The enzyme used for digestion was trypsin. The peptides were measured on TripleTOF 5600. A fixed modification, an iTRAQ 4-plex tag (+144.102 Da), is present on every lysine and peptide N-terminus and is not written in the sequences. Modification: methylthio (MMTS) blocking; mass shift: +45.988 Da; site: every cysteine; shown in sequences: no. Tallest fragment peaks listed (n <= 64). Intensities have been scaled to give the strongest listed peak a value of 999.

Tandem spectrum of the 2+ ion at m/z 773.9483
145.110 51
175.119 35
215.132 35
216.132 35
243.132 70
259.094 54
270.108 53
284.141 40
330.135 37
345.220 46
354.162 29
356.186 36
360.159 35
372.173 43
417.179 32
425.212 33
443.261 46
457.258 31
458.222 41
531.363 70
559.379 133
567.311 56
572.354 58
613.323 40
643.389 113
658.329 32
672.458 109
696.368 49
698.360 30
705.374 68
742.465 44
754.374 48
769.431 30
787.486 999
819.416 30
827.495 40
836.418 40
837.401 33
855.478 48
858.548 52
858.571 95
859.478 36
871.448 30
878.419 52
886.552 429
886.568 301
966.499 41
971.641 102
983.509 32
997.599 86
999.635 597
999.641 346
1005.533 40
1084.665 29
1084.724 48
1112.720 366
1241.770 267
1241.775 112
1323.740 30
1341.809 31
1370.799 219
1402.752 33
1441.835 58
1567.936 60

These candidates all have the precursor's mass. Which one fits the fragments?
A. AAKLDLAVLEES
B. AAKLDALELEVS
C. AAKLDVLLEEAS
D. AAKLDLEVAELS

It is C, AAKLDVLLEEAS. Compare the matched b and y ions: 4 for A, 4 for B, 9 for C and 4 for D.

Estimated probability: 99%
Fragment annotation: b3 559.379, b4 672.458, b5 787.486, b6 886.568, b7 999.641, b8 1112.720, b9 1241.770, b10 1370.799, b11 1441.835, a7 971.641, a8 1084.724, int LE 243.132, int LEE-H2O 354.162, int LEE 372.173, intact tag 145.110